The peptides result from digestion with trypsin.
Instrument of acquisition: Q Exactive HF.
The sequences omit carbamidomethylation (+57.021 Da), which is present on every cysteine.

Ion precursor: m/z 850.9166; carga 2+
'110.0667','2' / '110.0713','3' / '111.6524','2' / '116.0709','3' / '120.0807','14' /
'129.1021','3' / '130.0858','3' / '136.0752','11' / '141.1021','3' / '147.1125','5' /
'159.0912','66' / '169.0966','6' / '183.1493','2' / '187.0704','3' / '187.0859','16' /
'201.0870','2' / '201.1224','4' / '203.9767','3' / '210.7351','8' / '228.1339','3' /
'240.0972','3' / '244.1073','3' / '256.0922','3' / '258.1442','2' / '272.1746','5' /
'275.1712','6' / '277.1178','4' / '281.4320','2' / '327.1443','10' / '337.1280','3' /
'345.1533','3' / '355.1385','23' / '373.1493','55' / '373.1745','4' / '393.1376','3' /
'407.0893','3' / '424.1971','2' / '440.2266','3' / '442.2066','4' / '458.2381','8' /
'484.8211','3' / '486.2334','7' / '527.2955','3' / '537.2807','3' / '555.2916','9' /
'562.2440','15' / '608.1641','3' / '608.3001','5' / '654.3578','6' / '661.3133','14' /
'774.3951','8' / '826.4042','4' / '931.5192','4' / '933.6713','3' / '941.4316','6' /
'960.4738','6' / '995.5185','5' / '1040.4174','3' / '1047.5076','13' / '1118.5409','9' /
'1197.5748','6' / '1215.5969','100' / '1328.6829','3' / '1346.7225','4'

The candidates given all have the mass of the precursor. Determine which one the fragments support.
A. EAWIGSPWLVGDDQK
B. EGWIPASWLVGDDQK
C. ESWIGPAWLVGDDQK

EGWIPASWLVGDDQK, labeled B.

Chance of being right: 99%
Identified fragments: 129.1021: y1-H2O, 130.0858: y1-NH3, 141.1021: int PA-CO, 147.1125: y1, 159.0912: immonium W, 169.0966: int PA, 187.0704: b2, 244.1073: int GW, 258.1442: y2-NH3, 275.1712: y2, 345.1533: a3, 355.1385: b3-H2O, 373.1493: b3, 373.1745: y3-NH3, 442.2066: int PASW, 458.2381: a4, 486.2334: b4, 555.2916: int PASWL, 562.2440: y5, 608.3001: y11++, 654.3578: int PASWLV, 661.3133: y6, 774.3951: y7, 960.4738: y8, 1047.5076: y9, 1118.5409: y10, 1197.5748: y11-H2O, 1215.5969: y11, 1328.6829: y12